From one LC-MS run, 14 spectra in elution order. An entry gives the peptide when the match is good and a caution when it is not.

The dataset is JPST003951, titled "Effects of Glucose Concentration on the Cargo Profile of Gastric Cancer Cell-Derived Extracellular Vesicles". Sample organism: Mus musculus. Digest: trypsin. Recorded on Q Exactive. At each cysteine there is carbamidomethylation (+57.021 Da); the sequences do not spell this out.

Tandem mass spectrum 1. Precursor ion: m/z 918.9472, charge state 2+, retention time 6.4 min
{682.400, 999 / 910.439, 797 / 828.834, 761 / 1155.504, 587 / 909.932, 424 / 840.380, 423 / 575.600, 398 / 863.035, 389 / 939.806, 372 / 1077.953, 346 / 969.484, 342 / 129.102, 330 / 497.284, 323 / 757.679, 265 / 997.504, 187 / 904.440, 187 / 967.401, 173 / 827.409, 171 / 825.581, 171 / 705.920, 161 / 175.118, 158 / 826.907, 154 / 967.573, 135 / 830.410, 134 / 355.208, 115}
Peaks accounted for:
175.118: y1
497.284: y4
682.400: y6
997.504: y9
826.907: y15^2
840.380: b8
1155.504: b11
909.932: p-H2O^2
910.439: p-NH3^2
355.208: internal TRP
827.409: y15^2 M+1
Top hit: SPGTRPEDEADGKPPQR (high, 90%)

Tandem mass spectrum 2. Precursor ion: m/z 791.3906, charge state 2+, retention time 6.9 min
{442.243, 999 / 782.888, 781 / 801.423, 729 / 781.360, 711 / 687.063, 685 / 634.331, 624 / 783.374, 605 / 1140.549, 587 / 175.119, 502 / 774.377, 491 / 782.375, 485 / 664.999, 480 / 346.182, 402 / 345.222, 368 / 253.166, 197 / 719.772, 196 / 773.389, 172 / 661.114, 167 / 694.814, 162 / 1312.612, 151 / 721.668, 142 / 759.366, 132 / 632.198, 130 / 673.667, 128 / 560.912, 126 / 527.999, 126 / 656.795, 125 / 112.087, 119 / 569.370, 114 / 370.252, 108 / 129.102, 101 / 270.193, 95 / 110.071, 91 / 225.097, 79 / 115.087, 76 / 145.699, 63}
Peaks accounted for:
175.119: y1
345.222: y3
801.423: y7
1140.549: y10
1312.612: y12
656.795: y12^2
270.193: b2
442.243: b4
781.360: b7
253.166: b2-NH3
782.375: p-H2O^2
782.888: p-NH3^2
225.097: internal HS
110.071: H immonium
112.087: R-NH3 immonium
Top hit: LRGDHSDQQAELGR (high, 90%)

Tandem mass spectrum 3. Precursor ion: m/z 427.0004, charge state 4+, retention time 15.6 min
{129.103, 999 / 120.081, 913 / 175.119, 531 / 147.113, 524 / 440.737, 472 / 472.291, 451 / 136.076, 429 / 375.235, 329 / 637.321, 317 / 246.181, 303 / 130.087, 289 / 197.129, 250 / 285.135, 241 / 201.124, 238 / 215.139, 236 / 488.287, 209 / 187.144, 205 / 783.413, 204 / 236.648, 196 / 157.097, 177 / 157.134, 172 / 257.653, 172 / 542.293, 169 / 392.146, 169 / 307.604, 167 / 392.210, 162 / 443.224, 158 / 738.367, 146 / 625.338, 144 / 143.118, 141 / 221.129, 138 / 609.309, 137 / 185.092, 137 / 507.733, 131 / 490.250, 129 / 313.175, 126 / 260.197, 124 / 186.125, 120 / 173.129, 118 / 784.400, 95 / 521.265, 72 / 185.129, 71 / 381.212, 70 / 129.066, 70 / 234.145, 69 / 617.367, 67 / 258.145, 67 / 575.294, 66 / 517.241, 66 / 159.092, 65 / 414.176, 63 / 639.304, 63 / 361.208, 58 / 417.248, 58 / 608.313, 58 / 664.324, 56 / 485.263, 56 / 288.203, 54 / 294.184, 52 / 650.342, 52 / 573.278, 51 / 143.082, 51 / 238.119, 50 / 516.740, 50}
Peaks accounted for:
175.119: y1
417.248: y3
488.287: y4
625.338: y5
313.175: y5^2
783.413: y7
392.210: y7^2
440.737: y8^2
129.103: b2^2
608.313: y5-NH3
Top hit: KKPSGTLLPSAHAIER (high, 90%)

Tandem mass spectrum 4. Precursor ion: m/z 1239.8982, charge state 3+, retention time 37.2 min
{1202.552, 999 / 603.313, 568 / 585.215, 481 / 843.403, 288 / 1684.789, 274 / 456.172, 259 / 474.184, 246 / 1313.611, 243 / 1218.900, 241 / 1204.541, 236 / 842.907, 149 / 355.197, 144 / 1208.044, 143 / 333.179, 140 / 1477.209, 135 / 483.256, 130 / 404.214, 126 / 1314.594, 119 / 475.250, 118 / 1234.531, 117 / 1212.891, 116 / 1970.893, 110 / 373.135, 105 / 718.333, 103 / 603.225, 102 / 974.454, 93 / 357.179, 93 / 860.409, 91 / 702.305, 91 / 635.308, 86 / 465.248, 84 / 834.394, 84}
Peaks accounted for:
333.179: y3
404.214: y4
475.250: y5
603.313: y7
718.333: y8
860.409: y10
974.454: y11
1202.552: y13
1684.789: y17
842.907: y17^2
1313.611: y25^2
373.135: b3
474.184: b4
603.225: b5
702.305: b6
834.394: y17-NH3^2
456.172: b4-H2O
585.215: b5-H2O
355.197: internal PEK
357.179: internal ELN
483.256: internal PEKQ
843.403: y17^2 M+1
Top hit: (+42.01)-SQDTEVDM(+15.99)KDVELNELEPEKQPMNAADGAAAGEK (high, 90%)

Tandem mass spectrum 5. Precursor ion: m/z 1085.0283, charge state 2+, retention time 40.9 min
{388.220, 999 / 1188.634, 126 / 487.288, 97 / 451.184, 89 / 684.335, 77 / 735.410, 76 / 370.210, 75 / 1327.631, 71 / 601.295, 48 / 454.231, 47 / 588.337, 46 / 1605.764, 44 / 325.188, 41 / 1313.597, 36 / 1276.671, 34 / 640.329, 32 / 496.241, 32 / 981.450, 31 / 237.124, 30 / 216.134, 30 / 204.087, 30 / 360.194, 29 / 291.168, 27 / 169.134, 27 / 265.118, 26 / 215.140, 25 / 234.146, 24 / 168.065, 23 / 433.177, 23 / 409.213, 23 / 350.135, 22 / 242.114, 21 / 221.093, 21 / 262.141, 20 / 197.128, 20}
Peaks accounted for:
234.146: y2
291.168: y3
388.220: y4
487.288: y5
588.337: y6
735.410: y7
1188.634: y11
215.140: b2
216.134: y2-H2O
370.210: y4-H2O
197.128: b2-H2O
360.194: b3-H2O
221.093: internal YG
237.124: internal TY-CO
242.114: internal PGS
265.118: internal TY
325.188: internal PVQ
350.135: internal YGE
451.184: internal TYGE
454.231: internal PVQE
Top hit: ITYGETGGNSPVQEFTVPGSK selected as M+1 (high, 90%)

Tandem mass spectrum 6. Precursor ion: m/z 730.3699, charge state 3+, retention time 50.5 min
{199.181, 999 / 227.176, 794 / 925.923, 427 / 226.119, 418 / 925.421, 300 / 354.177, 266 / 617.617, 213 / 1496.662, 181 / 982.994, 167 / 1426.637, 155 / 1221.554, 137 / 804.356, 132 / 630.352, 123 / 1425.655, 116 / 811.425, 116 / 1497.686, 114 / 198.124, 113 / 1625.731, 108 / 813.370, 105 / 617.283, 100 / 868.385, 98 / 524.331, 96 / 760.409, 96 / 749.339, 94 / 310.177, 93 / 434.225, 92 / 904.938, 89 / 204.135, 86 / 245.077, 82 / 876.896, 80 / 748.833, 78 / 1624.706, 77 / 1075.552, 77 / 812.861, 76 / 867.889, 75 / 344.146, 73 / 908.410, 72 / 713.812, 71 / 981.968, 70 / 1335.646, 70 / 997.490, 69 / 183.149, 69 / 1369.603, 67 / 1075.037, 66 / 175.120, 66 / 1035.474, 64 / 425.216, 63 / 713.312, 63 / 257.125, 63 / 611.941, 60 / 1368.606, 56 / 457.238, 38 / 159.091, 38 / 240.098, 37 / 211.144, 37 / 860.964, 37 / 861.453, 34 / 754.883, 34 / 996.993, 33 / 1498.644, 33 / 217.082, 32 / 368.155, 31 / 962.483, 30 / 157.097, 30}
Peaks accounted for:
310.177: y2
457.238: y3
760.409: y5
1035.474: y7
1221.554: y9
1368.606: y10
713.312: y11^2
1496.662: y12
748.833: y12^2
1624.706: y13
812.861: y13^2
876.896: y14^2
925.421: y15^2
617.283: y15^3
981.968: y16^2
227.176: b2
804.356: y13-NH3^2
867.889: y14-H2O^2
868.385: y14-NH3^2
199.181: a2
183.149: internal LP-CO
198.124: internal PQ-CO
211.144: internal LP
226.119: internal PQ
257.125: internal QQ
354.177: internal PQQ
425.216: internal PQQA
617.617: y15^3 M+1
713.812: y11^2 M+1
749.339: y12^2 M+1
925.923: y15^2 M+1
1369.603: y10 M+1
Top hit: LLLPQQAGFGECDRFFYK (very high, 99%)

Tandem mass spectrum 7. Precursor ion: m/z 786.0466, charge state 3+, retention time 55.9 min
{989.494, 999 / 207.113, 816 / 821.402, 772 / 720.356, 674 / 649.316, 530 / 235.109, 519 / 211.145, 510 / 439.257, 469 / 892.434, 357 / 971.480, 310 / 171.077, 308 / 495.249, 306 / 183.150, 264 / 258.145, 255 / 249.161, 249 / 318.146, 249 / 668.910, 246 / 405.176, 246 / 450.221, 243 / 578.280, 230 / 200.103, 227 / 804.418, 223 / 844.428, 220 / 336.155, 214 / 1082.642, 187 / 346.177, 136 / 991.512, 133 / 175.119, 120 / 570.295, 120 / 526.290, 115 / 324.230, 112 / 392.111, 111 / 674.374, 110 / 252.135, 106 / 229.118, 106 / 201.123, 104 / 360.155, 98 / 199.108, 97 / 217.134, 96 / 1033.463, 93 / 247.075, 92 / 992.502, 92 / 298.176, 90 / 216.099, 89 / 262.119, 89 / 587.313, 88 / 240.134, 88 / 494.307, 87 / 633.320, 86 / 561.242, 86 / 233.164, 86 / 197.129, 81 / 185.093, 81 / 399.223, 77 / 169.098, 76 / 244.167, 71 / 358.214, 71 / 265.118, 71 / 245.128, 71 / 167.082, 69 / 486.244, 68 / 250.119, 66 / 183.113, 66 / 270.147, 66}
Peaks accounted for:
450.221: y4
578.280: y5
649.316: y6
720.356: y7
821.402: y8
892.434: y9
989.494: y10
495.249: y10^2
235.109: b2
336.155: b3
633.320: b6
258.145: y2-H2O
971.480: y10-H2O
486.244: y10-H2O^2
318.146: b3-H2O
405.176: b4-H2O
207.113: a2
167.082: internal SP-H2O
169.098: internal PA
183.150: internal PL-CO
185.093: internal SP
200.103: internal AQ
201.123: internal ID-CO
211.145: internal PL
216.099: internal QS
229.118: internal ID
247.075: internal DM
252.135: internal PAT-H2O
262.119: internal FN
265.118: internal YT
270.147: internal PAT
298.176: internal SPL
324.230: internal PLI
399.223: internal TSPL
439.257: internal PLID
570.295: internal PLIDM
Top hit: AYTSPLIDMFNNPATAAQSSEK (high, 90%)

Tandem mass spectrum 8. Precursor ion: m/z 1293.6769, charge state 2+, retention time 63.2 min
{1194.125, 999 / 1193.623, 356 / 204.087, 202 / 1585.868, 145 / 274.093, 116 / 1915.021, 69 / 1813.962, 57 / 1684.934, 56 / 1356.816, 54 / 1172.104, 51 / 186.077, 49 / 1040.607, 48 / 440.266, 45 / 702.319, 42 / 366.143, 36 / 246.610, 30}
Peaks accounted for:
440.266: y4
1040.607: y9
1585.868: y14
1684.934: y15
1813.962: y16
1915.021: y17
1193.623: y21^2
Top hit: SIPPYNTEVTETTIVITWTPAPR (high, 90%)

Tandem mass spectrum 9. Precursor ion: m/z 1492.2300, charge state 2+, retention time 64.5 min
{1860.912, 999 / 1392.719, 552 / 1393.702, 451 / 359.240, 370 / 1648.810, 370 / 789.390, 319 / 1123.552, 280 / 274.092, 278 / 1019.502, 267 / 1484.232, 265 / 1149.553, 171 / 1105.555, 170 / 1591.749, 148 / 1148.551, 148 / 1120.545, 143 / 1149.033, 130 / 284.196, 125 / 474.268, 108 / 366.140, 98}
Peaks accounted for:
359.240: y3
474.268: y4
789.390: y6
1019.502: y8
1392.719: y11
1648.810: y13
1860.912: y15
1148.551: y20^2
284.196: b3
1123.552: b11
1591.749: b15
1105.555: b11-H2O
Top hit: AIVFQEGPGSHPDQQPYIMVWEDLAR (high, 90%)

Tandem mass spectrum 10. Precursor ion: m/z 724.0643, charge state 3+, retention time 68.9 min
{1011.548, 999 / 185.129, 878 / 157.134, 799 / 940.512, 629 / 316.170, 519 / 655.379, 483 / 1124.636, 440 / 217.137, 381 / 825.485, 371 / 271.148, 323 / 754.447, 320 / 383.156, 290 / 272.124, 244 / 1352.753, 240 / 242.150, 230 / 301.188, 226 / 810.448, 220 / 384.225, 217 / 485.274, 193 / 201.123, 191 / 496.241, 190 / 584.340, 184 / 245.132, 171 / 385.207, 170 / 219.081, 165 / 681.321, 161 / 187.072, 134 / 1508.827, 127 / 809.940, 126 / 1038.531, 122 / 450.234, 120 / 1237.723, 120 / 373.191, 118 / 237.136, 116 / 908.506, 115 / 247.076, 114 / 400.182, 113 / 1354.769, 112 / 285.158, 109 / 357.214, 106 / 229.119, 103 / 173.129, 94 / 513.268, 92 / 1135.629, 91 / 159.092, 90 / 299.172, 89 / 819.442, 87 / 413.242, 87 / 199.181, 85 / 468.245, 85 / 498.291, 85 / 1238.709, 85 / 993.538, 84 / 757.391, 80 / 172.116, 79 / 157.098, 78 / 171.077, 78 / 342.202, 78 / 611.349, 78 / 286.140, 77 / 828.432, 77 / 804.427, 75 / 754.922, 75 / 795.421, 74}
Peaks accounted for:
1011.548: y9
1124.636: y10
1352.753: y12
1508.827: y13
754.922: y13^2
993.538: y9-H2O
373.191: b3-H2O
Top hit: NLYSLARLDLSGNQIHSLR (low, 60%) / anything else (low, 40%)

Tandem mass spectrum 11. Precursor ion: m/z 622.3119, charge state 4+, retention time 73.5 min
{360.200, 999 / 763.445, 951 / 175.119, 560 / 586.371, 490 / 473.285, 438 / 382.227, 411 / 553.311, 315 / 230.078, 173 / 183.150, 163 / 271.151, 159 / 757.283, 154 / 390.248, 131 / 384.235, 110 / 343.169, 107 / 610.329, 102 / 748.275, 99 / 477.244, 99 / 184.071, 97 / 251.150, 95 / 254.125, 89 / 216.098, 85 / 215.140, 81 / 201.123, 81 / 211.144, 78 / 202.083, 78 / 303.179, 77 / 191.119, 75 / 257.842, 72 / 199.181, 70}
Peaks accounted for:
175.119: y1
390.248: y3
553.311: y4
763.445: y6
382.227: y6^2
230.078: b2
202.083: a2
183.150: internal PL-CO
211.144: internal PL
251.150: internal LH
Top hit: NDFAFMLHLIDQYDPLYSKR (high, 90%)

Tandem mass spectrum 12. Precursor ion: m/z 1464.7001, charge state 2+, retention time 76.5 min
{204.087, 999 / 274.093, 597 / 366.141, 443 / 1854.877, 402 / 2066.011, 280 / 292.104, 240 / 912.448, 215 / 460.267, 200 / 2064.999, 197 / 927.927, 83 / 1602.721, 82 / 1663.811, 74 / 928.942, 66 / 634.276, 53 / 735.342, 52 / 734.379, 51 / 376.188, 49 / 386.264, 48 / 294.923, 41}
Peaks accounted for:
460.267: y3
1854.877: y16
927.927: y16^2
2064.999: y18
735.342: b6
376.188: internal DFL
2066.011: y18 M+1
Top hit: VMDFLEEPIPGVGTYDDFNTIDWVR (low, 60%) / anything else (low, 40%)

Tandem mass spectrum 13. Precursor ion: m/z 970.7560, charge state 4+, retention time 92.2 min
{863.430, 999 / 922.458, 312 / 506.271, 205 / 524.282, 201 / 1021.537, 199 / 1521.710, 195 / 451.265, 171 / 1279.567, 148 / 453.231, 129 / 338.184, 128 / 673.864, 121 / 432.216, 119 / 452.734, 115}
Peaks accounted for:
451.265: y3
863.430: y7
432.216: y7^2
1279.567: y10
1521.710: y12
338.184: b3
524.282: b5
922.458: b9
1021.537: b10
506.271: b5-H2O
452.734: b9-H2O^2
673.864: b13-NH3^2
Top hit: THVSVPETAVLQTVANLDSLIAVIECQQPEADLYR (low, 60%) / anything else (low, 40%)

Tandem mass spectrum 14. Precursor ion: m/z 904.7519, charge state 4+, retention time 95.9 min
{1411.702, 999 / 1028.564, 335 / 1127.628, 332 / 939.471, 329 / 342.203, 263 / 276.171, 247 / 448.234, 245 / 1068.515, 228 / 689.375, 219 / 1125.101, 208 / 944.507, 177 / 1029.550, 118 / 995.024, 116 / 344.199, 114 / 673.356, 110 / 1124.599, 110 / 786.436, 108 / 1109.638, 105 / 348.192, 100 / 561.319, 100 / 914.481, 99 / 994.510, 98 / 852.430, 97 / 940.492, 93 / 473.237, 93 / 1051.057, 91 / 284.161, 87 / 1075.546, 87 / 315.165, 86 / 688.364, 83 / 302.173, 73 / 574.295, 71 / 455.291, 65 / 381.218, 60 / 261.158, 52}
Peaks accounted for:
448.234: y3
561.319: y4
689.375: y5
852.430: y6
939.471: y7
1068.515: y8
1411.702: y11
994.510: y16^2
1051.057: y17^2
1124.599: y18^2
342.203: b3
455.291: b4
1028.564: b10
1127.628: b11
940.492: b9-NH3
261.158: internal FL
276.171: internal FK
284.161: internal LTS-H2O
302.173: internal LTS
344.199: internal PFV
348.192: internal SLF
473.237: internal PFVE
1125.101: y18^2 M+1
Top hit: DIILTDKGTAVLQFLTSLFKPFVESYQLLCR (high, 90%)